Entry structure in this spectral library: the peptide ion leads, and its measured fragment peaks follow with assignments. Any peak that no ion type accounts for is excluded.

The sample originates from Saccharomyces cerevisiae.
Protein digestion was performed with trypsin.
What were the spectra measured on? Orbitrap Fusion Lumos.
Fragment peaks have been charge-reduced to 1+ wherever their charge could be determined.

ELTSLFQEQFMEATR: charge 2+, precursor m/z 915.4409
189.087	3	internal-TS
201.124	5	internal-SL
215.139	18	a2
225.124	4	b2-H2O
243.135	10	b2
276.134	4	internal-FQ
276.167	6	y2
302.136	2	internal-EAT
326.172	7	b3-H2O
347.205	13	y3
405.176	4	internal-FQE
413.204	11	b4-H2O
431.214	3	b4
476.248	10	y4
526.290	5	b5-H2O
607.289	11	y5
754.357	14	y6
882.416	24	y7
1011.458	38	y8
1121.509	4	y9-H2O
1122.491	12	y9-NH3
1139.517	51	y9
1268.579	4	y10-H2O
1269.549	4	y10-NH3
1286.586	100	y10
1399.669	18	y11
1469.686	3	y12-NH3
1486.703	22	y12
1587.753	11	y13
Confidence: 99%